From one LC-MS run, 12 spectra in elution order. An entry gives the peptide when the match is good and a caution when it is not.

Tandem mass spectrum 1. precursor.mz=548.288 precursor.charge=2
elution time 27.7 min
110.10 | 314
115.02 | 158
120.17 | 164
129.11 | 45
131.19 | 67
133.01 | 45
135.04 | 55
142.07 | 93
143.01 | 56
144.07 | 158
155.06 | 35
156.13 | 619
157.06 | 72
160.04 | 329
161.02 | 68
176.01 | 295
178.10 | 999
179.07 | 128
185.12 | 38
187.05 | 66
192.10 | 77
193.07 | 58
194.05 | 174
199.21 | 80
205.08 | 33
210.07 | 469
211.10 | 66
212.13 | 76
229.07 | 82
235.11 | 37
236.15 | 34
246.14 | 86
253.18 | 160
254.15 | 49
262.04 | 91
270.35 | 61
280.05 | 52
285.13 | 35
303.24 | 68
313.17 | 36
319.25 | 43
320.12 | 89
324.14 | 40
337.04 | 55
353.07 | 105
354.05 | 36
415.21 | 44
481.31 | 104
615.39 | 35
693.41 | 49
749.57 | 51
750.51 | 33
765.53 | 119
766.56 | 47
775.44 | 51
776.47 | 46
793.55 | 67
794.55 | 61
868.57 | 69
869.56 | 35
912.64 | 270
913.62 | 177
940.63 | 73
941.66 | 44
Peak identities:
ion	m/z
y1	156.13
y2	303.24
y5	615.39
b2	270.35
b4	481.31
b7	793.55
b8	940.63
y2-18	285.13
b2-17	253.18
b7-18	775.44
a7	765.53
Imm-H	110.10
Imm-F	120.17
b8 isotope	941.66
Candidates, best first:
1. IRPNPNTFH: 95%
Termini: one end was not made by the enzyme

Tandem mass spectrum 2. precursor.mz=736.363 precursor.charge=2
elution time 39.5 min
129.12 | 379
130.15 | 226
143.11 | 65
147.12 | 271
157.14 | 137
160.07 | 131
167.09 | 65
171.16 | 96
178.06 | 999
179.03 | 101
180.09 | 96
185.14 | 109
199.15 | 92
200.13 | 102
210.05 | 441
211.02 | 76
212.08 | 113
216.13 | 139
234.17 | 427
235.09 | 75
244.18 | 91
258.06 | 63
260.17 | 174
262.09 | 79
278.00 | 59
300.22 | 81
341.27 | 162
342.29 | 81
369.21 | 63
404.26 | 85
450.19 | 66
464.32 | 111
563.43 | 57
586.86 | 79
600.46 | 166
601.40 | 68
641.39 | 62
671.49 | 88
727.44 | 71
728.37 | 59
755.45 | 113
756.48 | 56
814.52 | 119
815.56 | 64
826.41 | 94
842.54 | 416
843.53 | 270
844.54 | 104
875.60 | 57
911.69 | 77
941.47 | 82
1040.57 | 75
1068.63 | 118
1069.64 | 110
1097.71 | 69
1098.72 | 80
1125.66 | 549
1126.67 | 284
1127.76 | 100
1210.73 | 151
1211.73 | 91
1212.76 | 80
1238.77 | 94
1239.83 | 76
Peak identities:
ion	m/z
y1	147.12
y2	234.17
y4	404.26
y10^2+	586.86
b2	185.14
b3	300.22
b5	641.39
b6	755.45
b7	842.54
b9	1068.63
b10	1125.66
b10^2+	563.43
b11	1238.77
y1-18	129.12
y2-18	216.13
b2-18	167.09
a2	157.14
a9	1040.57
a10	1097.71
y8-17 or a7	814.52
b6 isotope	756.48
b7 isotope	843.53
b10 isotope	1126.67
b11 isotope	1239.83
Candidates, best first:
1. ALDFH[+57.0215]NSPEGISK: 70%

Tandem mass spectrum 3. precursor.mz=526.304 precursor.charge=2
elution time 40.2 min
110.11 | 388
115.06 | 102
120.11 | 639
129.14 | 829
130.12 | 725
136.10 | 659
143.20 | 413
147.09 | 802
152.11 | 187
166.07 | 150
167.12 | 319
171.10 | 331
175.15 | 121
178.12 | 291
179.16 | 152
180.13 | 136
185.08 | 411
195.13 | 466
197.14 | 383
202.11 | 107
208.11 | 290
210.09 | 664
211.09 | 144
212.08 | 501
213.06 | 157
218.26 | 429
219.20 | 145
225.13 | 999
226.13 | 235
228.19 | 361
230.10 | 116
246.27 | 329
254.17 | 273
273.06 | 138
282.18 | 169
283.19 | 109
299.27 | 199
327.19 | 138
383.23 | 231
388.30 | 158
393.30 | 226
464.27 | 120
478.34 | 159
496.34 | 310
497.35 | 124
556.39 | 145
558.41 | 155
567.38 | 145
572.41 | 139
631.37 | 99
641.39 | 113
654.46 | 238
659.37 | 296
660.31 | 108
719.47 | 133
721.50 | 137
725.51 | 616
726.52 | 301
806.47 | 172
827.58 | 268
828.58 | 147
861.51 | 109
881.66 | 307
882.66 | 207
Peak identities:
ion	m/z
y1	175.15
y3	383.23
y4	496.34
y5	567.38
y6	654.46
y7	725.51
y9	881.66
b2	171.10
b3	228.19
b4	327.19
b7	556.39
y4-18	478.34
y8-18	806.47
b3-18	210.09
a2	143.20
a4	299.27
Imm-H	110.11
y4 isotope	497.35
y7 isotope	726.52
y9 isotope	882.66
Candidates, best first:
1. VAGVASALAHR: 99%
Termini: one end was not made by the enzyme

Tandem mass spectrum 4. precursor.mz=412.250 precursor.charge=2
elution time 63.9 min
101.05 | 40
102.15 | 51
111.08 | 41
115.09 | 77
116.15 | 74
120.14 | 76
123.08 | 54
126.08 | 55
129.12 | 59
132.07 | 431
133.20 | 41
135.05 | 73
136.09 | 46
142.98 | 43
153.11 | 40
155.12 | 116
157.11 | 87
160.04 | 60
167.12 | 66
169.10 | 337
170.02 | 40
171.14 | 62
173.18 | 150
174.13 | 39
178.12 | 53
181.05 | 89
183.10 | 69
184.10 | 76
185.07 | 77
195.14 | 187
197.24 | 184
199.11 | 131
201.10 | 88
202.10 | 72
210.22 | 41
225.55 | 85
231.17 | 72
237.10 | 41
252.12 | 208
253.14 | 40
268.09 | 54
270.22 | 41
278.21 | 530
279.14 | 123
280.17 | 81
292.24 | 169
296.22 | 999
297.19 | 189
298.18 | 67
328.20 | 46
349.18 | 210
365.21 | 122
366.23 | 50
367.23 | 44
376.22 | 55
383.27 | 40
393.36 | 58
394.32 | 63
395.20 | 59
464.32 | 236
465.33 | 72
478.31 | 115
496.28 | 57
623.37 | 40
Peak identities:
ion	m/z
y1	132.07
y2	231.17
y3	328.20
y6	623.37
b2	201.10
b5	496.28
b2-18	183.10
b5-18	478.31
a2	173.18
a3	270.22
Candidates, best first:
1. ISPPTPVL: 90%
Termini: one end was not made by the enzyme

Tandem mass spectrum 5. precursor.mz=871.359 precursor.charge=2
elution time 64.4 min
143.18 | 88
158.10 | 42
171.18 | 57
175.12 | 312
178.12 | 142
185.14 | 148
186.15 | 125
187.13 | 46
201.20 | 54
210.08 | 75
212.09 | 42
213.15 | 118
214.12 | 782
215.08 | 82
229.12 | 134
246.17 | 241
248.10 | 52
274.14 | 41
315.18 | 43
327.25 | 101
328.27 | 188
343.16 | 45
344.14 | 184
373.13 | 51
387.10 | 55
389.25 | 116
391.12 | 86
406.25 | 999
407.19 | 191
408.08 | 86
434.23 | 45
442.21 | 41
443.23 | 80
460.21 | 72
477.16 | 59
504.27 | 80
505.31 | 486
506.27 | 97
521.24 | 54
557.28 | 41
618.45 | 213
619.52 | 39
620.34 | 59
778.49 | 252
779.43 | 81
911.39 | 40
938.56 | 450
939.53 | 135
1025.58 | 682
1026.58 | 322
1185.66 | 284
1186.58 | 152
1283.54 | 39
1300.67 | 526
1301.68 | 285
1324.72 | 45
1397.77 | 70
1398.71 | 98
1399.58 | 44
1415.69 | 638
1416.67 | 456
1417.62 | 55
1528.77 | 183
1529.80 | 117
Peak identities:
ion	m/z
y1	175.12
y2	246.17
y3	406.25
y4	505.31
y5	618.45
y6	778.49
y7	938.56
y8	1025.58
y9	1185.66
y10	1300.67
y11	1415.69
y12	1528.77
b2	214.12
b3	327.25
b4	442.21
b5	557.28
y1-17	158.10
y2-17	229.12
y3-17	389.25
y10-17	1283.54
y11-18	1397.77
y11-17	1398.71
y3 isotope	407.19
y4 isotope	506.27
y5 isotope	619.52
y6 isotope	779.43
y7 isotope	939.53
y8 isotope	1026.58
y9 isotope	1186.58
y10 isotope	1301.68
y11-17 isotope	1399.58
y11 isotope	1416.67
y12 isotope	1529.80
Candidates, best first:
1. [+43.0058]-AVLDDC[+57.0215]SC[+57.0215]C[+57.0215]LVC[+57.0215]AR: 80%

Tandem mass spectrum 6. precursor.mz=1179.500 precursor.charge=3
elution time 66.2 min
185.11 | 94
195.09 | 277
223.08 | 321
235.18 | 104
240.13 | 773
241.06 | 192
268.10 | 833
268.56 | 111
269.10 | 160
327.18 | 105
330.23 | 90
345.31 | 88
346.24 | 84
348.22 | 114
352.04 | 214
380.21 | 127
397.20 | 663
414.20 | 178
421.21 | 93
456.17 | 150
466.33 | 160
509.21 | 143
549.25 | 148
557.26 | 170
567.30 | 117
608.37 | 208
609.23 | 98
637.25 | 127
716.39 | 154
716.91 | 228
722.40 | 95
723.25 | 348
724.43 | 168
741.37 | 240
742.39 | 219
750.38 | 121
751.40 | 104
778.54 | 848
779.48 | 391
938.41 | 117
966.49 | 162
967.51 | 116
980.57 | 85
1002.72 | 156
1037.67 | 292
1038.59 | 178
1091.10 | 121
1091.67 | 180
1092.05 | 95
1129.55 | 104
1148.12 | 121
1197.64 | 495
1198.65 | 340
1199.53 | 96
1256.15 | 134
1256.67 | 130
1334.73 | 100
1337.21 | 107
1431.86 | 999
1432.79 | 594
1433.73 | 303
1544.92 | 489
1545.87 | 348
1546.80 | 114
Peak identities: no ion series assigned
Candidates, best first: none found

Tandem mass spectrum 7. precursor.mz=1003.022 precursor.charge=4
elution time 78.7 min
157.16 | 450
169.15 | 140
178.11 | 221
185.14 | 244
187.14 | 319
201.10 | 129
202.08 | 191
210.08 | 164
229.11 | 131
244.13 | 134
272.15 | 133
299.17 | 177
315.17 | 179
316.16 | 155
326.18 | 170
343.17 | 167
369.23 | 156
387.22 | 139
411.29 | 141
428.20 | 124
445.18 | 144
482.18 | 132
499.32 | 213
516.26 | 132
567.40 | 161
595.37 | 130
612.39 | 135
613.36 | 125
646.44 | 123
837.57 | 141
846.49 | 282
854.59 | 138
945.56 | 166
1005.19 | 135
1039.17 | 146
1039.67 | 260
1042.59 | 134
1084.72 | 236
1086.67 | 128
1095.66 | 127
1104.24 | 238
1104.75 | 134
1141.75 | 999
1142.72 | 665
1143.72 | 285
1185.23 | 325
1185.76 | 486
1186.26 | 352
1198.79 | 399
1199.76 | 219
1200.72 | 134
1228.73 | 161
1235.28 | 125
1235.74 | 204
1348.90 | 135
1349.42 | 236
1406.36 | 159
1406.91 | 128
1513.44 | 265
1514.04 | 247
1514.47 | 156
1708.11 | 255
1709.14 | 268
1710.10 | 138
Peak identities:
ion	m/z
y4	499.32
y5	646.44
y7	846.49
y8	945.56
y10	1141.75
y15	1708.11
y15^2+	854.59
y19^2+	1039.17
y21^2+	1185.23
b2	185.14
b3	272.15
b11	1086.67
b4-17	369.23
b6-17	612.39
a2	157.16
a3	244.13
y10 isotope	1142.72
y15 isotope	1709.14
Candidates, best first:
1. AISNNEADAVTLDGGLVYEAGLKPNNLKPVVAEFH[+57.0215]GTK: 35%

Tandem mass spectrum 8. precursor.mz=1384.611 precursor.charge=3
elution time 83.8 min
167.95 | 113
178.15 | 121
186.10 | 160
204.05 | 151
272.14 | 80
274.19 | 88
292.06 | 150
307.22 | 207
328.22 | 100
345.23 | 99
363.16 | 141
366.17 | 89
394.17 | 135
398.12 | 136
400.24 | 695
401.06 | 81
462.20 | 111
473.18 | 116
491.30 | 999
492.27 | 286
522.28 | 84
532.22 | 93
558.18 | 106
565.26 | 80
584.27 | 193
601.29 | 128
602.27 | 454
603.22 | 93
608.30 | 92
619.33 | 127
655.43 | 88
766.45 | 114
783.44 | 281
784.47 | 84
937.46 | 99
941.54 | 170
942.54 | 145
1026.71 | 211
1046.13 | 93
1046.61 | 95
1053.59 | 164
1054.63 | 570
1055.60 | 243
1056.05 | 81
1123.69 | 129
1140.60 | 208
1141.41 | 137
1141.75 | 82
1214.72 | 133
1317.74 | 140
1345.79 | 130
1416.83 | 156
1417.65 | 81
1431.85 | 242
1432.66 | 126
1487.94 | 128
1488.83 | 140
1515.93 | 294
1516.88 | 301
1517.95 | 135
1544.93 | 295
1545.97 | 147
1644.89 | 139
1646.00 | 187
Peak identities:
ion	m/z
y2	307.22
y3	394.17
y4	491.30
y5	619.33
y6	766.45
y9	1053.59
y10	1140.60
y12	1431.85
y13	1544.93
b3	400.24
b5	584.27
b6	655.43
b6^2+	328.22
b7	783.44
b9	941.54
b10	1054.63
b11	1214.72
b12	1345.79
b13	1416.83
b14	1515.93
b15	1644.89
b19^2+	1046.13
y5-18	601.29
y5-17	602.27
a12	1317.74
b3 isotope	401.06
y4 isotope	492.27
y5-17 isotope	603.22
b7 isotope	784.47
b10 isotope	1055.60
y10 isotope	1141.41
b13 isotope	1417.65
y12 isotope	1432.66
b14 isotope	1516.88
y13 isotope	1545.97
Candidates, best first:
1. [+57.0215]-RADPSAQTGIC[+57.0215]MAVEGDNC[+57.0215]VFDGVIYQSGETFQPSC[+57.0215]K: 70%

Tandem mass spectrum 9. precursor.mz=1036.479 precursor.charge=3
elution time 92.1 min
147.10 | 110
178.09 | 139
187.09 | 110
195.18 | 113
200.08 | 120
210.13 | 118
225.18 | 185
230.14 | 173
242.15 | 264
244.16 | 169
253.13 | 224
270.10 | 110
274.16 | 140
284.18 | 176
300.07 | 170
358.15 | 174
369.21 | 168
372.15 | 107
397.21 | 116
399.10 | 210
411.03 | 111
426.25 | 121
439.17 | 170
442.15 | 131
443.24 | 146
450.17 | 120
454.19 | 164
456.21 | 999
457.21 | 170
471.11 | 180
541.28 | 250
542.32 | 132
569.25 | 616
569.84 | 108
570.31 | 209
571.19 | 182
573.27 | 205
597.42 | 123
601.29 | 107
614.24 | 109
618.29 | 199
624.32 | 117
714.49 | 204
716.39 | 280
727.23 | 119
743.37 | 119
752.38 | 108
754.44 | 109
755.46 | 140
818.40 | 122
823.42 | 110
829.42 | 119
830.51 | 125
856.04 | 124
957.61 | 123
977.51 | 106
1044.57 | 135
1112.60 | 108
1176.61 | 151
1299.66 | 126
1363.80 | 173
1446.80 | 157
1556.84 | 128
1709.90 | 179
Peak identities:
ion	m/z
y1	147.10
y6	624.32
y8	818.40
y11	1176.61
y14^2+	755.46
y16	1709.90
b2	270.10
b3	399.10
b4	456.21
b5	569.25
b6	716.39
b7	829.42
b11	1299.66
y7-18	743.37
a2	242.15
y2-18 or b3^2+	200.08
a5 or y15-18^3+	541.28
b17-18^2+ or b8	957.61
a9 or y10-17	1044.57
b4 isotope	457.21
Candidates, best first:
1. [+57.0215]-DPEGLFLQDNIVAEFSVDENGHM[+15.9949]SATAK: 75%

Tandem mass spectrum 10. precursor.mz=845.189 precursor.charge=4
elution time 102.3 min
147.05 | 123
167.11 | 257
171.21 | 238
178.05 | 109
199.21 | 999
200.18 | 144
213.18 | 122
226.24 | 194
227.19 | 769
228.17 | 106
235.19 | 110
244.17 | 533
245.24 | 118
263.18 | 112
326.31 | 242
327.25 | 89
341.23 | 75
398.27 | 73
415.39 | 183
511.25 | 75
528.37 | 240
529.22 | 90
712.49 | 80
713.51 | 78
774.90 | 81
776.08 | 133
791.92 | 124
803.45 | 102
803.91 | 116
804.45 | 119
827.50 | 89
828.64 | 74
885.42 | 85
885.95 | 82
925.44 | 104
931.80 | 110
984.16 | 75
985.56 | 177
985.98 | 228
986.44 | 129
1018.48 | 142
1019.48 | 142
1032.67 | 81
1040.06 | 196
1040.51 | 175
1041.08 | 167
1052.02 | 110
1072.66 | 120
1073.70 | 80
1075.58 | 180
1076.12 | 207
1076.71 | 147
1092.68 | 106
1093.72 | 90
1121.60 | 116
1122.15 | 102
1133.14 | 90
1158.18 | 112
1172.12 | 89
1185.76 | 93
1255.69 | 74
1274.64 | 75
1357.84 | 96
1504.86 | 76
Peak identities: no ion series assigned
Candidates, best first: not identified

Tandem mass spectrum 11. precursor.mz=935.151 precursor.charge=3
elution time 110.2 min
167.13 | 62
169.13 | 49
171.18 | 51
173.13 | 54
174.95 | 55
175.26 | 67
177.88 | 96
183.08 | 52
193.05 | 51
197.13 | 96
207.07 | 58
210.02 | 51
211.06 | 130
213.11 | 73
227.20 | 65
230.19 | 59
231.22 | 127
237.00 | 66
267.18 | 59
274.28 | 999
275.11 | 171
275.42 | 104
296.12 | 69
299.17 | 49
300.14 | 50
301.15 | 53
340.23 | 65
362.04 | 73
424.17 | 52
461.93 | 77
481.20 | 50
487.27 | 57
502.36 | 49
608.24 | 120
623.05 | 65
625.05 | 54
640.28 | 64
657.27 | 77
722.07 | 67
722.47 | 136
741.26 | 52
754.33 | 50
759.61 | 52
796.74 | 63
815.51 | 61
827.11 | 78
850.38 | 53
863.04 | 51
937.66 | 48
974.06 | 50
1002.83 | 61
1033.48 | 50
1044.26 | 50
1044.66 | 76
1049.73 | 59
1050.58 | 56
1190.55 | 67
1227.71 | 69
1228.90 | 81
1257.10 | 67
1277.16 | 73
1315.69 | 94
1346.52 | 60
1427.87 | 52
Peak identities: no ion series assigned
Candidates, best first: not identified

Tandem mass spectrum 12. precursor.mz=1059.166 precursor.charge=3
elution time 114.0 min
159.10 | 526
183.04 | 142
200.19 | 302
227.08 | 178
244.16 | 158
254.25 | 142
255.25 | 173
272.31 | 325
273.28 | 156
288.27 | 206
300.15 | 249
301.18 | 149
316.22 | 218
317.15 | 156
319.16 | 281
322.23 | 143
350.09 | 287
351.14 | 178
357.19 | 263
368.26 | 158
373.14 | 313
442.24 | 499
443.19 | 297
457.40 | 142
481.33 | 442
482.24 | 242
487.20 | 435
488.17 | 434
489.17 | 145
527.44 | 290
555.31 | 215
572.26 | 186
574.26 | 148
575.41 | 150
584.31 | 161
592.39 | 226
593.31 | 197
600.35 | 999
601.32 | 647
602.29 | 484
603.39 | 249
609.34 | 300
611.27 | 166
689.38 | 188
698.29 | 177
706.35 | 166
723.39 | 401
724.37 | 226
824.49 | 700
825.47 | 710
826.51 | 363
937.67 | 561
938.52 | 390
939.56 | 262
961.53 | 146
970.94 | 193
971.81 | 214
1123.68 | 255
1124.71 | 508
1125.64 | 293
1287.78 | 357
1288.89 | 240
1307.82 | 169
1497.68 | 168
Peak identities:
ion	m/z
y4	481.33
y5	609.34
y6	723.39
y7	824.49
y8	937.67
y9	1123.68
b5	487.20
b5^2+	244.16
b6	600.35
y5-17	592.39
y6-17	706.35
b3-17	316.22
b7-17	698.29
Imm-W	159.10
y6 isotope	724.37
y8 isotope	938.52
Candidates, best first:
1. QGFGN[-17.0265]IDGEYWLGLENIYWLTNQGNYK: 25%
2. QGFGNIDGEYWLGLEN[-17.0265]IYWLTNQGNYK: 10%

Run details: The proteins underwent trypsin digestion. Fragmented by HCD. Fragment m/z values are accurate only to about 0.5.